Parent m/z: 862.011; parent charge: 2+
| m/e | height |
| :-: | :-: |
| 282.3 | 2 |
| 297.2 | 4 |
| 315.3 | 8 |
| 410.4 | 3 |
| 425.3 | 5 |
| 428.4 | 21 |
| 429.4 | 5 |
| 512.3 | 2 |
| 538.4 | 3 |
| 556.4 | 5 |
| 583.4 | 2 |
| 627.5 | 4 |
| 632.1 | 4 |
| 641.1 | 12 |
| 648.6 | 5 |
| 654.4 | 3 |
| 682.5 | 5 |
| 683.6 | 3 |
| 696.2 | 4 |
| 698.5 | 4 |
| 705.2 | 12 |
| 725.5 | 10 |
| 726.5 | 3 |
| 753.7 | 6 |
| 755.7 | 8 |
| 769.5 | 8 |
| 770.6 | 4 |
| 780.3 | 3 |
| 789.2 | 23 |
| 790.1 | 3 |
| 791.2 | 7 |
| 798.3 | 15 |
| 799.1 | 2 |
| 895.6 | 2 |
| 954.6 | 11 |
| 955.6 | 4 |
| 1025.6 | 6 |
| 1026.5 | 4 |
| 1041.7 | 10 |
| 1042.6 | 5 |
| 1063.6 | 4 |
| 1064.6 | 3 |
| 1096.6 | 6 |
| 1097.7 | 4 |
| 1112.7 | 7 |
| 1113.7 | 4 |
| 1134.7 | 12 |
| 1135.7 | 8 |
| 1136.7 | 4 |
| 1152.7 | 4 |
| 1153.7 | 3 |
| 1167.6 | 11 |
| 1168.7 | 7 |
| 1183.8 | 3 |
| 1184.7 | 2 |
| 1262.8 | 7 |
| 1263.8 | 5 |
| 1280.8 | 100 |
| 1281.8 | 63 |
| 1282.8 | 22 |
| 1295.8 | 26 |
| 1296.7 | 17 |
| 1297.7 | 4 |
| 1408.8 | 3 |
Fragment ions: 428.4 (y4); 556.4 (y5 +K); 627.5 (y6 +A); 698.5 (y7 +A); 1041.7 (y10 +SK[+57.0215]A); 1112.7 (y11 +A); 1183.8 (y12 +A); 1280.8 (y13 +P); 641.1 (y13^2); 1408.8 (y14 +K); 705.2 (y14^2); 791.2 (y16^2 +AT); 315.3 (b4); 682.5 (b8); 1025.6 (b11 +SK[+57.0215]A); 1096.6 (b12 +A); 1167.6 (b13 +A); 1295.8 (b14 +K); 789.2 (b17^2 +PLA); 538.4 (y5-H2O); 1262.8 (y13-H2O); 297.2 (b4-H2O); 425.3 (b5-H2O); 583.4 (a7); 654.4 (a8); 769.5 (y8 or b9); 954.6 (y9 or b10); 429.4 (y4 isotope); 683.6 (b8 isotope); 1026.5 (b11 isotope); 1042.6 (y10 isotope); 1097.7 (b12 isotope); 1113.7 (y11 isotope); 1168.7 (b13 isotope); 1184.7 (y12 isotope); 1281.8 (y13 isotope); 1296.7 (b14 isotope)
Peptide: AAATKPAASK[+57.0215]AAAKPLAK (prob. 75%)
Precursor neutral mass: 1722.007 Da

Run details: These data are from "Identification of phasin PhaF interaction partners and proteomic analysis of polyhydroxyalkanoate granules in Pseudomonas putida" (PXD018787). Sample organism: Pseudomonas putida KT2440. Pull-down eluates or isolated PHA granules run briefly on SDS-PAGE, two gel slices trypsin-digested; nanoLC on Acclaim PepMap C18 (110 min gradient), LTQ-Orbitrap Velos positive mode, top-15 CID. Recorded for this sample: strain: KT2440; material: soluble cell lysate, Ni-Sepharose eluate; treatment: His6-PhaF bait pull-down; medium: M63 nitrogen-limited minimal medium with 15 mM sodium octanoate; time: 24 hours; extract: Ni-Sepharose affinity elution. Peptides were produced with trypsin as the protease. Instrument: LTQ Orbitrap Velos, CID. Fragments were measured at unit resolution, so match them within 0.5 m/z.